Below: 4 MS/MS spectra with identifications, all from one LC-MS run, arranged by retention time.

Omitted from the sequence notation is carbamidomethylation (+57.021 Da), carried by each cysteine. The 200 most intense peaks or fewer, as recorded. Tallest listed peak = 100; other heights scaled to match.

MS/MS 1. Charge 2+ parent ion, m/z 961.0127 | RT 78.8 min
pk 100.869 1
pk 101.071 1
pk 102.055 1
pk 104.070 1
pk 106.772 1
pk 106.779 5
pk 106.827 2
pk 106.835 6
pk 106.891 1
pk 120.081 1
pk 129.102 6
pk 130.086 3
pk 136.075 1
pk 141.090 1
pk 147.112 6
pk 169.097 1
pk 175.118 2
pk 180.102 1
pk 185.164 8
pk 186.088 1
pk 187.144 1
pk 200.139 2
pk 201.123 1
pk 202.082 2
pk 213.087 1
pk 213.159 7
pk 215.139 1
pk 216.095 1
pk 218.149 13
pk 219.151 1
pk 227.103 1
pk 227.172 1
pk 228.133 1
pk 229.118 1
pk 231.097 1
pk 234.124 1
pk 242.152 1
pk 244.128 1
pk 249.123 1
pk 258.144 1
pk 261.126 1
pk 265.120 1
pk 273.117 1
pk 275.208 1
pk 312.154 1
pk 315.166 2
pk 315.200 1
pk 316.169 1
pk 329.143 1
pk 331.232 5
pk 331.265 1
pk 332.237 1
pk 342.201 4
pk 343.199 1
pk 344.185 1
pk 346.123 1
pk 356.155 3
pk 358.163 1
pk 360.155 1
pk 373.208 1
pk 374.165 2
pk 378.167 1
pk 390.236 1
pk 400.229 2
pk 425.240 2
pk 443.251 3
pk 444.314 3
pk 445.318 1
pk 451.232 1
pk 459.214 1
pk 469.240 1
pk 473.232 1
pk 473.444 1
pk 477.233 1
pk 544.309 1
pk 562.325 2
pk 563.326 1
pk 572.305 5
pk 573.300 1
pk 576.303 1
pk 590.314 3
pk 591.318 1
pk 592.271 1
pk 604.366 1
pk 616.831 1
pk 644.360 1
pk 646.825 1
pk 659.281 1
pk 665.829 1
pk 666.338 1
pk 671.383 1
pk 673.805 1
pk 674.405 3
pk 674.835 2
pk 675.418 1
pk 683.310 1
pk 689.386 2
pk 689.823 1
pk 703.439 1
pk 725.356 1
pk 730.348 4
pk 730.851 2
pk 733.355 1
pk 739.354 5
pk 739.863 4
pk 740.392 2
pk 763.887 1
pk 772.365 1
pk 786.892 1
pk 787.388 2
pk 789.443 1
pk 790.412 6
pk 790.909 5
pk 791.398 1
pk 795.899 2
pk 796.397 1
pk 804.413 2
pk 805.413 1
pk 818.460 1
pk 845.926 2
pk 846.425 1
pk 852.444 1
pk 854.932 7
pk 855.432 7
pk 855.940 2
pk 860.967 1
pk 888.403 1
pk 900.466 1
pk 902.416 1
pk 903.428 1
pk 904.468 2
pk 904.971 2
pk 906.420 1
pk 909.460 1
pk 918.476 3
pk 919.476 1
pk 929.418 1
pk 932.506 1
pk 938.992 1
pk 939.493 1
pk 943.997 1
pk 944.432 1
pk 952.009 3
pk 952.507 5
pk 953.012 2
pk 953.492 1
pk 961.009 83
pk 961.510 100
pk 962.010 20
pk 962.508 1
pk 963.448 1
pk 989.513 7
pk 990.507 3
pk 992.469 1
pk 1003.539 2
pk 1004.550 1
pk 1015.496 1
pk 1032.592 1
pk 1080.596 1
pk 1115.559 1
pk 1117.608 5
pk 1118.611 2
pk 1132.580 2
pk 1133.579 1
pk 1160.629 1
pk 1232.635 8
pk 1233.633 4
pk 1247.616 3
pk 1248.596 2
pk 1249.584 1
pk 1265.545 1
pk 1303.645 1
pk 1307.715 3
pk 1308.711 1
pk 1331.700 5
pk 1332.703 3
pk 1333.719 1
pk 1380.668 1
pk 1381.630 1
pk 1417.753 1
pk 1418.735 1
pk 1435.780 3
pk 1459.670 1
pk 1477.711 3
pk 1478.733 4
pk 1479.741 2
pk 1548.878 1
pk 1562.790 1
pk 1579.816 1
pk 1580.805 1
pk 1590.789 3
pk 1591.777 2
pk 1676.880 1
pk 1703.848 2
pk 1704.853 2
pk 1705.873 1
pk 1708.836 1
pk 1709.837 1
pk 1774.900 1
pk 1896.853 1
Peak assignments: 147.112 (y1) | 218.149 (y2) | 331.232 (y3) | 444.314 (y4) | 674.405 (y6) | 789.443 (y7) | 918.476 (y8) | 989.513 (y9) | 1117.608 (y10) | 1232.635 (y11) | 1331.700 (y12) | 1579.816 (y14) | 790.412 (y14++) | 1708.836 (y15) | 854.932 (y15++) | 904.468 (y16++) | 213.159 (b2) | 342.201 (b3) | 443.251 (b4) | 590.314 (b5) | 689.386 (b6) | 804.413 (b7) | 932.506 (b8) | 1003.539 (b9) | 1132.580 (b10) | 1247.616 (b11) | 674.835 (b12++) | 1477.711 (b13) | 739.354 (b13++) | 1590.789 (b14) | 795.899 (b14++) | 1703.848 (b15) | 852.444 (b15++) | 1774.900 (b16) | 129.102 (y1-H2O) | 130.086 (y1-NH3) | 200.139 (y2-H2O) | 201.123 (y2-NH3) | 900.466 (y8-H2O) | 451.232 (y8-NH3++) | 1562.790 (y14-NH3) | 845.926 (y15-H2O++) | 425.240 (b4-H2O) | 572.305 (b5-H2O) | 671.383 (b6-H2O) | 1115.559 (b10-NH3) | 665.829 (b12-H2O++) | 730.348 (b13-H2O++) | 786.892 (b14-H2O++) | 787.388 (b14-NH3++) | 185.164 (a2) | 562.325 (a5) | 952.009 (prec-H2O++) | 952.507 (prec-NH3++) | 961.009 (prec++) | 213.087 (internal-ET-H2O) | 227.172 (internal-LI) | 229.118 (internal-VE) | 231.097 (internal-ET) | 244.128 (internal-DK) | 249.123 (internal-TF) | 315.166 (internal-DKA) | 343.199 (internal-VDK) | 346.123 (internal-EDT) | 360.155 (internal-ETF-H2O) | 378.167 (internal-ETF) | 477.233 (internal-VETF) | 102.055 (Imm-E) | 120.081 (Imm-F) | 219.151 (y2 M+1) | 332.237 (y3 M+1) | 445.318 (y4 M+1) | 563.326 (a5 M+1) | 591.318 (b5 M+1) | 730.851 (b13-H2O++ M+1) | 790.909 (y14++ M+1) | 796.397 (b14++ M+1) | 805.413 (b7 M+1) | 846.425 (y15-H2O++ M+1) | 855.432 (y15++ M+1) | 855.940 (y15++ M+2) | 904.971 (y16++ M+1) | 919.476 (y8 M+1) | 953.012 (prec-NH3++ M+1) | 961.510 (prec++ M+1) | 962.010 (prec++ M+2) | 962.508 (prec++ M+3) | 1004.550 (b9 M+1) | 1118.611 (y10 M+1) | 1133.579 (b10 M+1) | 1233.633 (y11 M+1) | 1332.703 (y12 M+1) | 1704.853 (b15 M+1) | 1709.837 (y15 M+1)
Proposed sequence: LVETFVDKAEDTELIAK
Assignment confidence: 0.99
Runners-up: -

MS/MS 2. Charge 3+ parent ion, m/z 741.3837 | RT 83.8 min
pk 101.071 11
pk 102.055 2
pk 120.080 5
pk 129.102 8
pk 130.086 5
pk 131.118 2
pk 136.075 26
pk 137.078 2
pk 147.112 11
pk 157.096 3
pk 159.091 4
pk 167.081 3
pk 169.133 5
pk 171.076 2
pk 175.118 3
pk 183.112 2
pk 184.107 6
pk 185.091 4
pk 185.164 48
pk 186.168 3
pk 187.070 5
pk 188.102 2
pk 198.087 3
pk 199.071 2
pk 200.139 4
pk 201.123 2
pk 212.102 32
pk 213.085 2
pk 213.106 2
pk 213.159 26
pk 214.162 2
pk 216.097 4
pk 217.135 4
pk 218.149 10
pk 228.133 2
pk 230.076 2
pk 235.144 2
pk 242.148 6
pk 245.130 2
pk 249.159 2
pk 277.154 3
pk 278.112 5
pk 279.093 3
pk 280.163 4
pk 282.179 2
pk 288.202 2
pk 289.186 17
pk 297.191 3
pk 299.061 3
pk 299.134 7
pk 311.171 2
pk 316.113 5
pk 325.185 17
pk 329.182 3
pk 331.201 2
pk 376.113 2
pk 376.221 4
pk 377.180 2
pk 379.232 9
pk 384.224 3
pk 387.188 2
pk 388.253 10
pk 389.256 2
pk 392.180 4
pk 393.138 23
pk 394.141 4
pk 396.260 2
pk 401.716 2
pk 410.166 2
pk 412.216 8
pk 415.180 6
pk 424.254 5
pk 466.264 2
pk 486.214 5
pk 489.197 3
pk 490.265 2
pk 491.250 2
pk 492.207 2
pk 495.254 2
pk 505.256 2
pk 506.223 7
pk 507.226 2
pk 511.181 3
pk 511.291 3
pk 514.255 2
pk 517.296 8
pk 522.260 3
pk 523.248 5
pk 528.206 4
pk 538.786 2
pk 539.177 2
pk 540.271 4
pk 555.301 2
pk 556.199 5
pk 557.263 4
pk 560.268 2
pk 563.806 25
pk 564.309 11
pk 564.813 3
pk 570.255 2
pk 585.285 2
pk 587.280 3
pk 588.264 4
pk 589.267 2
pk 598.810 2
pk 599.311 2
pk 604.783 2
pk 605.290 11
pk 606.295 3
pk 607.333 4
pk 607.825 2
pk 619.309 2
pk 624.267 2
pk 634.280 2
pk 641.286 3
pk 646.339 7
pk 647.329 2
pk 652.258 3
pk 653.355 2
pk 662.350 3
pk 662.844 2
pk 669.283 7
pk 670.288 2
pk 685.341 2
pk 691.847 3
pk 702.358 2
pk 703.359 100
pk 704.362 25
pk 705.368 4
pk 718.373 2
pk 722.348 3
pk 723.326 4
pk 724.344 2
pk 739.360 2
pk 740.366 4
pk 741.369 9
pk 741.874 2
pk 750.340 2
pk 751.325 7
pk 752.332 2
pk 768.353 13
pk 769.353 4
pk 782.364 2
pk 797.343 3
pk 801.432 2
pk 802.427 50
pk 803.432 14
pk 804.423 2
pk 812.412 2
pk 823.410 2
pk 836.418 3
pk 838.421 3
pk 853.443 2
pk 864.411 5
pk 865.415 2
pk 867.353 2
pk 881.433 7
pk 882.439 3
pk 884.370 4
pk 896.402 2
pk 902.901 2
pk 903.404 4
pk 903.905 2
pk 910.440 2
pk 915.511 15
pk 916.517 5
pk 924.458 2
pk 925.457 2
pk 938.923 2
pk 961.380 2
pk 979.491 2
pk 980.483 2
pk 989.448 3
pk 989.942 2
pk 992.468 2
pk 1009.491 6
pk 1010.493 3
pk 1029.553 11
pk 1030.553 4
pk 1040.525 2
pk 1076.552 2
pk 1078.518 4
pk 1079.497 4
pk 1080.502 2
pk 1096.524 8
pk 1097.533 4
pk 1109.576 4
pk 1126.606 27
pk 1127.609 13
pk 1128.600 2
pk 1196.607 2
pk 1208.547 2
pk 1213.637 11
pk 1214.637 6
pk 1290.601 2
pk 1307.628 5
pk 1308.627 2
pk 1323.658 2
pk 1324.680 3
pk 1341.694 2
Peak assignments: 147.112 (y1) | 218.149 (y2) | 289.186 (y3) | 388.253 (y4) | 517.296 (y5) | 646.339 (y6) | 703.359 (y7) | 802.427 (y8) | 401.716 (y8++) | 915.511 (y9) | 1029.553 (y10) | 1126.606 (y11) | 563.806 (y11++) | 1213.637 (y12) | 1341.694 (y13) | 213.159 (b2) | 376.221 (b3) | 490.265 (b4) | 605.290 (b5) | 768.353 (b6) | 881.433 (b7) | 1009.491 (b8) | 1096.524 (b9) | 1307.628 (b11) | 129.102 (y1-H2O) | 130.086 (y1-NH3) | 200.139 (y2-H2O) | 201.123 (y2-NH3) | 1109.576 (y11-NH3) | 1196.607 (y12-NH3) | 598.810 (y12-NH3++) | 1324.680 (y13-NH3) | 662.350 (y13-H2O++) | 587.280 (b5-H2O) | 588.264 (b5-NH3) | 750.340 (b6-H2O) | 751.325 (b6-NH3) | 864.411 (b7-NH3) | 992.468 (b8-NH3) | 1078.518 (b9-H2O) | 1079.497 (b9-NH3) | 1290.601 (b11-NH3) | 185.164 (a2) | 853.443 (a7) | 157.096 (internal-VG) | 167.081 (internal-SP-H2O) | 184.107 (internal-PN-CO) | 185.091 (internal-SP) | 187.070 (internal-GE) | 188.102 (internal-QS-CO) | 198.087 (internal-QS-H2O) | 212.102 (internal-PN) | 216.097 (internal-QS) | 228.133 (internal-NL) | 230.076 (internal-ND) | 242.148 (internal-LQ) | 249.159 (internal-YL-CO) | 277.154 (internal-YL) | 278.112 (internal-YN) | 299.134 (internal-SPN) | 311.171 (internal-LQS-H2O) | 316.113 (internal-GEE) | 325.185 (internal-PNL) | 329.182 (internal-LQS) | 377.180 (internal-VYN) | 384.224 (internal-NLVG) | 392.180 (internal-DYL) | 393.138 (internal-YND) | 412.216 (internal-SPNL) | 415.180 (internal-VGEE) | 424.254 (internal-PNLV) | 492.207 (internal-VYND) | 506.223 (internal-NDYL) | 556.199 (internal-YNDY) | 101.071 (Imm-Q) | 102.055 (Imm-E) | 136.075 (Imm-Y) | 137.078 (Imm-Y M+1) | 186.168 (a2 M+1) | 213.106 (internal-PN M+1) | 214.162 (b2 M+1) | 389.256 (y4 M+1) | 394.141 (internal-YND M+1) | 507.226 (internal-NDYL M+1) | 564.309 (y11++ M+1) | 564.813 (y11++ M+2) | 589.267 (b5-NH3 M+1) | 599.311 (y12-NH3++ M+1) | 606.295 (b5 M+1) | 704.362 (y7 M+1) | 705.368 (y7 M+2) | 752.332 (b6-NH3 M+1) | 769.353 (b6 M+1) | 803.432 (y8 M+1) | 865.415 (b7-NH3 M+1) | 882.439 (b7 M+1) | 916.517 (y9 M+1) | 1010.493 (b8 M+1) | 1030.553 (y10 M+1) | 1080.502 (b9-NH3 M+1) | 1097.533 (b9 M+1) | 1127.609 (y11 M+1) | 1214.637 (y12 M+1) | 1308.627 (b11 M+1)
Proposed sequence: LVYNDYLQSPNLVGEEVAAK
Assignment confidence: 0.99
Runners-up: -

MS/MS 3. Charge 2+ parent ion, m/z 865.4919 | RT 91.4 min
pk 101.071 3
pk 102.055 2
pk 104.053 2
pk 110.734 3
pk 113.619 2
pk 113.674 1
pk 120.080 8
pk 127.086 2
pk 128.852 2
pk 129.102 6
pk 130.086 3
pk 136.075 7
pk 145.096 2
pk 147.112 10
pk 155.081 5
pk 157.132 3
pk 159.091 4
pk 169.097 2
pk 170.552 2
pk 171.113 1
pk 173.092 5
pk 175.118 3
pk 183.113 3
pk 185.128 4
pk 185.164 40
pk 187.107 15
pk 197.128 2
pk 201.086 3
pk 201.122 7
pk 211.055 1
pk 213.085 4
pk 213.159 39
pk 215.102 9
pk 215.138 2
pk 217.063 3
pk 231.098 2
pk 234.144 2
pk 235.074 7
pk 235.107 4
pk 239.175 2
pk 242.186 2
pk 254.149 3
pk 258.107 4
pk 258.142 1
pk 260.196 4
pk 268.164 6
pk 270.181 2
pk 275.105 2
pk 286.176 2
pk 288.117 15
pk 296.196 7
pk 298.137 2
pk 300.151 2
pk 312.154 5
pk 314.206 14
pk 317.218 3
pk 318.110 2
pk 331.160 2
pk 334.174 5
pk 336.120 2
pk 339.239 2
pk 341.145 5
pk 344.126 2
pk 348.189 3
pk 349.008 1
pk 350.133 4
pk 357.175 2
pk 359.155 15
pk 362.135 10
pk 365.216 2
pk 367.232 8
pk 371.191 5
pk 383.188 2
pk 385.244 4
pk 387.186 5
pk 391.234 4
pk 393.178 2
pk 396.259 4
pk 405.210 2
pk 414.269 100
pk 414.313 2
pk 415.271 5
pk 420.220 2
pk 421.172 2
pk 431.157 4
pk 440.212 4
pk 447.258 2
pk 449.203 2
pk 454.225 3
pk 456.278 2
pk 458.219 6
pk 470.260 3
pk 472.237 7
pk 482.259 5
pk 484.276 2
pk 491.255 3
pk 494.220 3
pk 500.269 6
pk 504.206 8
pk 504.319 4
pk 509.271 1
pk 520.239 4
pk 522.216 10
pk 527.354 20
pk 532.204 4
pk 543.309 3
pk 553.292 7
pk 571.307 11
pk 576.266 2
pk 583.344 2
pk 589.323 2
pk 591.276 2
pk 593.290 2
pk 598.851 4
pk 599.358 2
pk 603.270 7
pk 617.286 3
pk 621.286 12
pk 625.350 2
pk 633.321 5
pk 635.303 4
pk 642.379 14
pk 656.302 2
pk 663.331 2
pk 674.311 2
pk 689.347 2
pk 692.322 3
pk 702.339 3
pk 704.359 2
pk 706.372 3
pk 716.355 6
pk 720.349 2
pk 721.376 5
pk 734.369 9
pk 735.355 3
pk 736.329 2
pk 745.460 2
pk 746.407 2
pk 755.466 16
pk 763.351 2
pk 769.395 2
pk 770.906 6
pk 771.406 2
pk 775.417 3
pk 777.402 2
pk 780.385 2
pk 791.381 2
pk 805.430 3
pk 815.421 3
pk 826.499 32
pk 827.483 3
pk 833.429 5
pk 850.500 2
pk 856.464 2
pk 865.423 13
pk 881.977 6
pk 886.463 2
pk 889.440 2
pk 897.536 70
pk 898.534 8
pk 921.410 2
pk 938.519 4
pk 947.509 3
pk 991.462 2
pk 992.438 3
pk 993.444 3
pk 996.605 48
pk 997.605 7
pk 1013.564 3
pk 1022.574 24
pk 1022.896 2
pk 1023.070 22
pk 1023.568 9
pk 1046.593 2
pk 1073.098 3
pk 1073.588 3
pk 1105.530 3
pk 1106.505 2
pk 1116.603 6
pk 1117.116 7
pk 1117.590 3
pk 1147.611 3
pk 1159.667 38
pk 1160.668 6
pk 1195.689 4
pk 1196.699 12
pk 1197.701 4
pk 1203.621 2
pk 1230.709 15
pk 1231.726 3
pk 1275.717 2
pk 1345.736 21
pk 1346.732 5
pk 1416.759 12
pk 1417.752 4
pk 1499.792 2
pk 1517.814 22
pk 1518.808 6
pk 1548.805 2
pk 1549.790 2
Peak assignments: 147.112 (y1) | 260.196 (y2) | 317.218 (y3) | 414.269 (y4) | 527.354 (y5) | 642.379 (y6) | 755.466 (y7) | 826.499 (y8) | 897.536 (y9) | 996.605 (y10) | 1159.667 (y11) | 1230.709 (y12) | 1345.736 (y13) | 1416.759 (y14) | 1517.814 (y15) | 213.159 (b2) | 314.206 (b3) | 385.244 (b4) | 500.269 (b5) | 571.307 (b6) | 734.369 (b7) | 1203.621 (b12) | 129.102 (y1-H2O) | 130.086 (y1-NH3) | 242.186 (y2-H2O) | 396.259 (y4-H2O) | 625.350 (y6-NH3) | 1499.792 (y15-H2O) | 296.196 (b3-H2O) | 367.232 (b4-H2O) | 482.259 (b5-H2O) | 553.292 (b6-H2O) | 716.355 (b7-H2O) | 815.421 (b8-H2O) | 886.463 (b9-H2O) | 185.164 (a2) | 543.309 (a6) | 706.372 (a7) | 127.086 (internal-PG-CO) | 145.096 (internal-TA-CO) | 155.081 (internal-PG) | 157.132 (internal-AL-CO) | 171.113 (internal-VA) | 173.092 (internal-TA) | 183.113 (internal-VT-H2O) | 185.128 (internal-AL) | 201.122 (internal-VT) | 235.107 (internal-AY) | 258.107 (internal-ADA) | 268.164 (internal-IPG) | 288.117 (internal-TAD) | 300.151 (internal-ALD) | 334.174 (internal-AYV) | 350.133 (internal-DAY) | 359.155 (internal-TADA) | 371.191 (internal-AALD) | 383.188 (internal-DIPG) | 387.186 (internal-VTAD) | 405.210 (internal-AYVA) | 421.172 (internal-ADAY) | 449.203 (internal-DAYV) | 136.075 (Imm-Y) | 415.271 (y4 M+1) | 898.534 (y9 M+1) | 997.605 (y10 M+1) | 1160.668 (y11 M+1) | 1346.732 (y13 M+1) | 1417.752 (y14 M+1) | 1518.808 (y15 M+1)
Proposed sequence: IVTADAYVAALDIPGIK
Assignment confidence: 0.99
Runners-up: -

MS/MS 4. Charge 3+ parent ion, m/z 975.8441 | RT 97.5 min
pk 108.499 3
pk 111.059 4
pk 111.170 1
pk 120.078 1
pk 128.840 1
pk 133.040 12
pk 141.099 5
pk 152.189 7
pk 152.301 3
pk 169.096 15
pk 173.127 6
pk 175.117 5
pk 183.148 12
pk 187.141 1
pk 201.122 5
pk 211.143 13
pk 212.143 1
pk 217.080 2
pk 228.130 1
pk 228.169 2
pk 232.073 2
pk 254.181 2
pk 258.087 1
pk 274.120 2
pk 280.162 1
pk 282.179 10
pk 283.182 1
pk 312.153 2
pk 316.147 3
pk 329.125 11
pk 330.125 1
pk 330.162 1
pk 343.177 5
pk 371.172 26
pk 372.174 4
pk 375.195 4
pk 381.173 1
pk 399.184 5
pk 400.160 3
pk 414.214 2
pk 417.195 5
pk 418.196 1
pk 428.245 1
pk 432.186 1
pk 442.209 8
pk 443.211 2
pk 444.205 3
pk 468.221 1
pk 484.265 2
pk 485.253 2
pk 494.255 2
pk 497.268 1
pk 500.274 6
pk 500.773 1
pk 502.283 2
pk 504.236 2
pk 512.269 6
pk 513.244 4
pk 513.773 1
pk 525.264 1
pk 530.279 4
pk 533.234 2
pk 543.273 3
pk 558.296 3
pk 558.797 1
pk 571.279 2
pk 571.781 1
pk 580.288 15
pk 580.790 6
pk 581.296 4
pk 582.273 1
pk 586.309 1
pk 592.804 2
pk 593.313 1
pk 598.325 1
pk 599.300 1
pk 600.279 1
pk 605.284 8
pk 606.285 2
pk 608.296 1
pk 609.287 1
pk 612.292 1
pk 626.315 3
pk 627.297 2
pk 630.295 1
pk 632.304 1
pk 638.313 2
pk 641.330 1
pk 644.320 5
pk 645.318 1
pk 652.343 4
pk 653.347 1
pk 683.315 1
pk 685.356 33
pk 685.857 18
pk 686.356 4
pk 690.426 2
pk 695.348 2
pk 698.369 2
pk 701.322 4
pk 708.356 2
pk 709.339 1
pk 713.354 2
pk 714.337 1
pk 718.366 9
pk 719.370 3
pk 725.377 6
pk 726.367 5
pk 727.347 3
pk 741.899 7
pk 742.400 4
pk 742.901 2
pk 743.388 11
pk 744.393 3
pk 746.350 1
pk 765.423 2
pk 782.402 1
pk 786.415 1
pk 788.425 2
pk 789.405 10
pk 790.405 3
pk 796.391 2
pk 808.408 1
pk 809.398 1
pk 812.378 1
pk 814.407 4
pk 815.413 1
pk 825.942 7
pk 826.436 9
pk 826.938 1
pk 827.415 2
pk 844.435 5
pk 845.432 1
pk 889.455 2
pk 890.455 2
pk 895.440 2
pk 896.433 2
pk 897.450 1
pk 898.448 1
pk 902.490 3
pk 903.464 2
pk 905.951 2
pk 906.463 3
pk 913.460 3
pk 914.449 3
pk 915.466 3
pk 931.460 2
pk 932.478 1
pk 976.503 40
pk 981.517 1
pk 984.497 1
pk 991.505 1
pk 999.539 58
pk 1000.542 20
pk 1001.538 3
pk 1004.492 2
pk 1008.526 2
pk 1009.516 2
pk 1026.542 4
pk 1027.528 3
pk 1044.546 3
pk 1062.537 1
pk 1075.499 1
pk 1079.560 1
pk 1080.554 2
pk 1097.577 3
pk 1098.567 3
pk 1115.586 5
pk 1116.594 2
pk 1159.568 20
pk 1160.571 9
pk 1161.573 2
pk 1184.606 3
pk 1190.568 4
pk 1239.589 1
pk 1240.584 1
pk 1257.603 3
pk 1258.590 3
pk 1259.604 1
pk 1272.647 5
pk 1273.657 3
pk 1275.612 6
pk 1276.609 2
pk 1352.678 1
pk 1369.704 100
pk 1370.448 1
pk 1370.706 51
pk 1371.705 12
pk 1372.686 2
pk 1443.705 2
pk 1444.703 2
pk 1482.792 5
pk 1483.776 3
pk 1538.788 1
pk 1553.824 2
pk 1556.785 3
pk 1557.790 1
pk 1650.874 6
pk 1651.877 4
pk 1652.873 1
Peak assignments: 175.117 (y1) | 375.195 (y3) | 504.236 (y4) | 605.284 (y5) | 718.366 (y6) | 789.405 (y7) | 902.490 (y8) | 999.539 (y9) | 500.274 (y9++) | 1159.568 (y10) | 580.288 (y10++) | 1272.647 (y11) | 1369.704 (y12) | 685.356 (y12++) | 1482.792 (y13) | 741.899 (y13++) | 1553.824 (y14) | 1650.874 (y15) | 825.942 (y15++) | 905.951 (y16++) | 201.122 (b2) | 316.147 (b3) | 417.195 (b4) | 530.279 (b5) | 644.320 (b6) | 743.388 (b7) | 844.435 (b8) | 931.460 (b9) | 1044.546 (b10) | 1115.586 (b11) | 1275.612 (b12) | 1443.705 (b14) | 1556.785 (b15) | 571.279 (y10-H2O++) | 1352.678 (y12-NH3) | 897.450 (y16-NH3++) | 932.478 (y17-H2O++) | 399.184 (b4-H2O) | 512.269 (b5-H2O) | 626.315 (b6-H2O) | 627.297 (b6-NH3) | 725.377 (b7-H2O) | 726.367 (b7-NH3) | 827.415 (b8-NH3) | 913.460 (b9-H2O) | 1026.542 (b10-H2O) | 1027.528 (b10-NH3) | 1097.577 (b11-H2O) | 1098.567 (b11-NH3) | 1257.603 (b12-H2O) | 1258.590 (b12-NH3) | 1538.788 (b15-H2O) | 173.127 (a2) | 502.283 (a5) | 169.096 (internal-PA) | 183.148 (internal-LP-CO) | 211.143 (internal-LP) | 217.080 (internal-DT) | 232.073 (internal-AC) | 258.087 (internal-CP) | 274.120 (internal-LC) | 282.179 (internal-PAL) | 312.153 (internal-IDT-H2O) | 329.125 (internal-ACP) | 330.125 (internal-EAE) | 330.162 (internal-IDT) | 371.172 (internal-PLC) | 400.160 (internal-ACPA) | 428.245 (internal-TLNV) | 432.186 (internal-SLAC) | 442.209 (internal-LACP) | 444.205 (internal-DTLN) | 468.221 (internal-PLCP) | 652.343 (internal-PALPLC) | 133.040 (Imm-C(cam)) | 283.182 (internal-PAL M+1) | 372.174 (internal-PLC M+1) | 418.196 (b4 M+1) | 443.211 (internal-LACP M+1) | 500.773 (y9++ M+1) | 571.781 (y10-H2O++ M+1) | 580.790 (y10++ M+1) | 581.296 (y10++ M+2) | 606.285 (y5 M+1) | 653.347 (internal-PALPLC M+1) | 685.857 (y12++ M+1) | 686.356 (y12++ M+2) | 719.370 (y6 M+1) | 742.400 (y13++ M+1) | 742.901 (y13++ M+2) | 744.393 (b7 M+1) | 790.405 (y7 M+1) | 845.432 (b8 M+1) | 1000.542 (y9 M+1) | 1001.538 (y9 M+2) | 1116.594 (b11 M+1) | 1160.571 (y10 M+1) | 1161.573 (y10 M+2) | 1259.604 (b12-NH3 M+1) | 1273.657 (y11 M+1) | 1276.609 (b12 M+1) | 1370.706 (y12 M+1) | 1371.705 (y12 M+2) | 1444.703 (b14 M+1) | 1557.790 (b15 M+1) | 1651.877 (y15 M+1) | 1652.873 (y15 M+2)
Proposed sequence: SIDTLNVTSLACPALPLCPLAITEAER
Assignment confidence: 0.99
Runners-up: -

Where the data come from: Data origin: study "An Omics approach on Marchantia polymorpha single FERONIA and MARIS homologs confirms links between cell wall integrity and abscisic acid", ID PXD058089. Species: Marchantia polymorpha. The study compares Marchantia polymorpha knock-down mutants of the FERONIA homolog (Mpfer-1) and the MARIS homolog (Mpmri-1) with wild-type Tak-1 and Tak-2 by transcriptomics and proteomics. It asks how these cell wall integrity components regulate defense and abscisic acid responses. Sample details: run type: fraction series; material: thallus with rhizoids; pooled conditions: Tak-1, Tak-2, Mpfer-1, Mpmri-1; extract: strong cation exchange fractionation; fraction: SCX fraction 6. Digestion of the proteins employed trypsin. For these measurements the instrument was Q Exactive Plus and fragmentation was done by HCD.